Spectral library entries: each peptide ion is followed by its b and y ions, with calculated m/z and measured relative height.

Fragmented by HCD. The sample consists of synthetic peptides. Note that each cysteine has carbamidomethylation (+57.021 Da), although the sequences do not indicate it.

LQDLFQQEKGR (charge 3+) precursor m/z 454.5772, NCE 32
{617.329, 100} b5;{446.735, 96} y7++;{745.395, 85} y6;{560.791, 81} y9++;{892.464, 70} y7;{489.278, 49} y4;{360.235, 41} y3;{503.277, 41} y8++;
{232.140, 34} y2;{242.150, 28} b2;{357.177, 25} b3;{624.820, 18} y10++;{175.119, 10} y1;{1005.548, 10} y8;{1120.575, 3} y9;{470.261, 1} b4

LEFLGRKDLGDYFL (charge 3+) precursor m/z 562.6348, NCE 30
{243.134, 100} b2;{132.102, 99} y1;{622.835, 50} b11++;{704.367, 42} b12++;{390.202, 40} b3;{279.170, 29} y2;{722.385, 20} y12++;{777.901, 12} b13++;
{565.322, 6} b10++;{959.531, 6} b8;{503.286, 5} b4;{648.851, 5} y11++;{786.906, 5} y13++;{1244.663, 5} b11;{480.269, 3} b8++;{716.409, 3} b6;
{1072.615, 3} b9

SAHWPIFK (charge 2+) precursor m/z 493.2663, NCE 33
{147.113, 100} y1;{296.135, 99} b3;{294.181, 84} y2;{504.318, 80} y4;{414.232, 70} y6++;{690.397, 58} y5;{482.215, 54} b4;{579.267, 35} b5;
{692.352, 30} b6;{827.456, 10} y6;{159.076, 9} b2;{449.750, 9} y7++;{290.137, 8} b5++;{407.265, 8} y3

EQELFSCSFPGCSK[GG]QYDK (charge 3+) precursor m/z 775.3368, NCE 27
{1196.536, 100} y9;{598.772, 66} y9++;{839.353, 23} y13++;{912.888, 23} y14++;{147.113, 14} y1;{258.108, 12} b2;{1099.484, 12} y8;{672.306, 11} y10++;
{795.837, 9} y12++;{1343.605, 9} y10;{882.432, 8} y6;{1430.637, 8} y11;{969.430, 7} y15++;{262.140, 6} y2;{387.151, 6} b3;{425.203, 6} y3;
{553.262, 6} y4;{1033.951, 6} y16++;{1042.462, 5} y7;{647.304, 4} b5;{795.400, 4} y5;{521.735, 3} y7++;{500.235, 2} b4;{715.822, 2} y11++

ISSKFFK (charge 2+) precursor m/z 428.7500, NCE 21
{743.409, 100} y6;{656.377, 57} y5;{372.208, 45} y6++;{201.123, 38} b2;{147.113, 12} y1;{328.692, 8} y5++;{441.250, 8} y3;{710.387, 8} b6;
{294.181, 4} y2;{569.345, 4} y4;{563.319, 3} b5;{416.250, 2} b4

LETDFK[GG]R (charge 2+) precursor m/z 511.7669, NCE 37
{780.400, 100} y5;{564.325, 54} y3;{909.442, 32} y6;{243.134, 29} b2;{679.352, 28} y4;{175.119, 25} y1;{417.257, 9} y2;{606.277, 2} b5;
{344.182, 1} b3;{390.704, 1} y5++

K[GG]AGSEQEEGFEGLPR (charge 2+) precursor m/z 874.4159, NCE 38
{1434.650, 100} y13;{775.410, 81} y7;{442.277, 70} y4;{272.172, 57} y2;{904.452, 57} y8;{1033.495, 47} y9;{1505.687, 47} y14;{1161.553, 46} y10;
{314.182, 29} b2;{1290.596, 26} y11;{1377.628, 22} y12;{571.320, 21} y5;{175.119, 17} y1;{371.204, 17} b3;{718.388, 14} y6;{385.256, 8} y3;
{587.278, 6} b5;{458.236, 5} b4

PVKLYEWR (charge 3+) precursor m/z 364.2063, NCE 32
{361.198, 100} y2;{766.388, 59} y5;{490.241, 43} y3;{653.304, 42} y4;{175.119, 32} y1;{447.745, 14} y6++;{197.128, 11} b2;{325.223, 7} b3;
{438.307, 6} b4;{894.483, 5} y6;{497.279, 2} y7++

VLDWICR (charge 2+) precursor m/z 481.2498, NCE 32
{749.340, 100} y5;{634.313, 43} y4;{862.424, 23} y6;{448.234, 14} y3;{213.160, 13} b2;{335.150, 8} y2;{175.119, 6} y1;{328.187, 5} b3

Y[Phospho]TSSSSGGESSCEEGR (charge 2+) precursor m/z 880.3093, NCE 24
{708.271, 100} y14++;{1067.406, 75} y10;{824.320, 73} y7;{1154.438, 72} y11;{1241.470, 54} y12;{345.085, 37} b2;{1010.384, 36} y9;{737.288, 32} y6;
{232.140, 28} y2;{1328.502, 28} y13;{936.298, 26} b9;{650.256, 25} y5;{361.183, 18} y3;{432.117, 18} b3;{953.363, 18} y8;{664.755, 15} y13++;
{1415.534, 15} y14;{490.226, 14} y4;{758.794, 14} y15++;{519.149, 13} b4;{1023.330, 11} b10;{693.213, 9} b6;{606.181, 8} b5;{750.234, 8} b7;
{1528.478, 8} b14;{621.239, 6} y12++;{807.256, 6} b8;{1399.436, 6} b13;{175.119, 5} y1;{577.723, 4} y11++;{1110.362, 4} b11;{1270.393, 3} b12;
{1585.500, 2} b15

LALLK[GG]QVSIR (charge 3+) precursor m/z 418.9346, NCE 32
{375.235, 100} y3;{602.362, 93} y5;{474.303, 81} y4;{185.128, 70} b2;{844.500, 66} y6;{175.119, 31} y1;{479.296, 27} y7++;{298.213, 26} b3;
{957.584, 26} y7;{422.754, 20} y6++;{288.203, 11} y2;{535.838, 8} y8++;{411.297, 3} b4;{571.356, 3} y9++

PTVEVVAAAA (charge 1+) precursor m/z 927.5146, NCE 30
{427.219, 100} b4;{526.287, 92} b5;{625.356, 34} b6;{696.393, 29} b7;{298.176, 23} b3;{767.430, 19} b8;{199.108, 15} b2